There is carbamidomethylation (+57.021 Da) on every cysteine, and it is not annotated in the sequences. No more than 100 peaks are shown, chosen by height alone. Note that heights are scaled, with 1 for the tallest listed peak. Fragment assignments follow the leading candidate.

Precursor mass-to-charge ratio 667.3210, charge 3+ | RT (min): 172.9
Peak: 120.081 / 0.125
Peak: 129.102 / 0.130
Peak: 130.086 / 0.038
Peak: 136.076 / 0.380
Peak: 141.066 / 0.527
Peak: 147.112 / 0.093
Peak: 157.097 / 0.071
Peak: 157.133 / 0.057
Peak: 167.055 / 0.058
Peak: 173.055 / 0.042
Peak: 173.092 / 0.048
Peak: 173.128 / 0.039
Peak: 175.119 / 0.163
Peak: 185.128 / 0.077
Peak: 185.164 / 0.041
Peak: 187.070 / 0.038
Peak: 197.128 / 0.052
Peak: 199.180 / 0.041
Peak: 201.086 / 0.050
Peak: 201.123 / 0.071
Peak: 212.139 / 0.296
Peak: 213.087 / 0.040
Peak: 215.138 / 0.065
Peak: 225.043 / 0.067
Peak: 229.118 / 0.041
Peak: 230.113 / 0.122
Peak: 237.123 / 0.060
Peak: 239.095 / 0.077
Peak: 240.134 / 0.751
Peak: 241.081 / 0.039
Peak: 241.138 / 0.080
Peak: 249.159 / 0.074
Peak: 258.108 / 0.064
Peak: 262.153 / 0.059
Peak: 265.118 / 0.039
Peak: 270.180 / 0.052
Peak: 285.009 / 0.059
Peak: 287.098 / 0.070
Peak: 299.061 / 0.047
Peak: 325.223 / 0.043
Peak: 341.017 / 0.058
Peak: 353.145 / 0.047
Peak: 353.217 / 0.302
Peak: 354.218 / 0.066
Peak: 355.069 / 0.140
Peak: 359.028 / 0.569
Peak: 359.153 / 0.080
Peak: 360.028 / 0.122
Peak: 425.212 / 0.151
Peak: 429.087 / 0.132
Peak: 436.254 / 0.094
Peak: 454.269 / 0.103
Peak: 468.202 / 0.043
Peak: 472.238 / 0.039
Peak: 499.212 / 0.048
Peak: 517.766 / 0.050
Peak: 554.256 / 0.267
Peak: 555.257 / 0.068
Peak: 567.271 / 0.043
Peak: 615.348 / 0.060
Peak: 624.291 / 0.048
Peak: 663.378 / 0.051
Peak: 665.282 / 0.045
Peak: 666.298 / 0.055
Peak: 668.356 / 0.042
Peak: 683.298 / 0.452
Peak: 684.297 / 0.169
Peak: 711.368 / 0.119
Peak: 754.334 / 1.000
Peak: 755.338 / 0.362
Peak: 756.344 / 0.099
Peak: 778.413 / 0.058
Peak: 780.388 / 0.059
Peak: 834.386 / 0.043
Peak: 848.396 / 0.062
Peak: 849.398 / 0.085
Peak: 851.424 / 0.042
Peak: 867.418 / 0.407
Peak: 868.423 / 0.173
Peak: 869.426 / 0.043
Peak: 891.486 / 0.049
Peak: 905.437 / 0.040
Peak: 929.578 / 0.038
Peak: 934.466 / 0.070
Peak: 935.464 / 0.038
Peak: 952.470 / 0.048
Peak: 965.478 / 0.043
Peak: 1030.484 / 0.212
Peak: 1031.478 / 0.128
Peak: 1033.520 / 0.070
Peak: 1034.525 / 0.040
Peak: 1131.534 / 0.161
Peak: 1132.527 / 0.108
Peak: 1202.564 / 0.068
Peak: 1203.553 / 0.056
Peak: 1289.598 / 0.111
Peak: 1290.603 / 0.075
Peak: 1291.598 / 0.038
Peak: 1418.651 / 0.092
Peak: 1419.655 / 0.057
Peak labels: y1 +R = 175.119; y2 +S = 262.153; y3 +Y = 425.212; y4 +E = 554.256; y5 +E = 683.298; y6 +A = 754.334; y7 +I = 867.418; y8 +Y = 1030.484; y9 +T = 1131.534; y10 +A = 1202.564; y11 +S = 1289.598; y12 +E = 1418.651; b1 +[Carbamyl]-P = 141.066; b2 +V = 240.134; b3 +L = 353.217; b4 +T = 454.269; b6 +QE = 711.368; y5-H2O = 665.282; b4-H2O = 436.254; b7-H2O = 780.388; b8-H2O = 851.424; b9-H2O = 952.470; a2 = 212.139; a3 = 325.223; internal IA-CO = 157.133; internal AT = 173.092; internal IA = 185.128; internal LT-H2O = 197.128; internal AE = 201.086; internal LT = 215.138; internal TQ = 230.113; internal TY-CO = 237.123; internal QE = 258.108; internal TY = 265.118; internal TQE = 359.153; internal LTQE = 472.238; imm. Y = 136.076; b2 M+1 = 241.138; b3 M+1 = 354.218; y4 M+1 = 555.257; y5 M+1 = 684.297; y6 M+1 = 755.338; y6 M+2 = 756.344; y7 M+1 = 868.423; y7 M+2 = 869.426; y8 M+1 = 1031.478; y11 M+1 = 1290.603; y11 M+2 = 1291.598; y12 M+1 = 1419.655
Assignment: [Carbamyl]-PVLTQESATYIAEEYSR (near certain)
Error: -6.1 ppm
Intensity explained: 69%
Bond coverage: 16 of 16
Protein: DNA replication licensing factor MCM3 (MCM3, P25205)
Protein positions: 580-596
Protein's organism: Homo sapiens
Order not shown by the fragments: none

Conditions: The sample is from Homo sapiens. Sample details: run type: fraction series; strain: HEK293; material: cells; dose: 250 µg peptide; fraction: 01. Enzyme used for proteolysis: trypsin. Dissociation method: HCD.